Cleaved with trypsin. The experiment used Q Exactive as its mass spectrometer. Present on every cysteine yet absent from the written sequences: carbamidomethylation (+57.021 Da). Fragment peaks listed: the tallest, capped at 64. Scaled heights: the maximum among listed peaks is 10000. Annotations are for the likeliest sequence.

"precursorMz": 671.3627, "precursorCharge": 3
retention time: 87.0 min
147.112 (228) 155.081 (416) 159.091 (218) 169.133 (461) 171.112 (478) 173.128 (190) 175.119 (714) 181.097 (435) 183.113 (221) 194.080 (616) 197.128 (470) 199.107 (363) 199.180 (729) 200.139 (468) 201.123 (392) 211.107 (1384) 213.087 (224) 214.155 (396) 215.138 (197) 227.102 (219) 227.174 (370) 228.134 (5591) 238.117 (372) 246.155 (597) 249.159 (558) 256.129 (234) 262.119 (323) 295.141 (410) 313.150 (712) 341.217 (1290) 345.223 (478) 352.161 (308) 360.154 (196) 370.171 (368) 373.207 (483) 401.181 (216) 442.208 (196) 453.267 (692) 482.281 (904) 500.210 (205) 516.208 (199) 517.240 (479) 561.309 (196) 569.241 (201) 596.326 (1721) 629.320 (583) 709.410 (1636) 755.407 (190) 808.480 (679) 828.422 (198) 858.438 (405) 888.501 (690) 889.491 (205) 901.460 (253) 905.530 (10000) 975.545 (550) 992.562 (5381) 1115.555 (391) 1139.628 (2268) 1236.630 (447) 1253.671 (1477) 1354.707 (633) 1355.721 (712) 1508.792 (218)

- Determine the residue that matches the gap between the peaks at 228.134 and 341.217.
  The spacing of 113.083 matches leucine or isoleucine (L/I), whose residue mass is 113.084.

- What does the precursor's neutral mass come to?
  2011.066 Da, the result of (m/z minus 1.00728) times 3.

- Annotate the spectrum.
  175.12 [y1 +R] | 246.16 [y2 +A] | 345.22 [y3 +V] | 482.28 [y4 +H] | 596.33 [y5 +N] | 709.41 [y6 +I] | 808.48 [y7 +V] | 905.53 [y8 +P] | 453.27 [y8++] | 992.56 [y9 +S] | 1139.63 [y10 +F] | 1253.67 [y11 +N] | 1354.71 [y12 +T] | 1508.79 [y14 +GP] | 228.13 [b2 +VQ] | 341.22 [b3 +L] | 888.50 [y8-NH3] | 211.11 [b2-NH3] | 200.14 [a2] | 155.08 [GP internal] | 169.13 [PV-CO internal] | 171.11 [VA internal] | 181.10 [PT-H2O internal] | 197.13 [PV internal] | 199.11 [PT internal] | 238.12 [GPT-H2O internal] | 256.13 [GPT internal] | 262.12 [NF internal] | 295.14 [PTN-H2O internal] | 313.15 [PTN internal] | 370.17 [GPTN internal] | 561.31 [PVINH internal] | 1355.72 [y12 13C]

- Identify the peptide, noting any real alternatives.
  VQLYGPTNFSPVINHVAR (very high)

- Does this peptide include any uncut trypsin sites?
  Count: 0.

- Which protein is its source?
  Nicotinic receptor-associated protein 1,Protein BONZAI 1,Copine-E,Copine-5,Protein BONZAI 2,Copine-8,Copine-1,Copine-2,Copine-A,Copine-4,Copine-B,Cop ine-9,Copine-7,Copine-6,Copine-3 (MEDL_12388, A0A8S3QL98), residues 536 to 553.

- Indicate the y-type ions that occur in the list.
  y1, y2, y3, y4, y5, y6, y7, y8, y9, y10, y11, y12 and y14.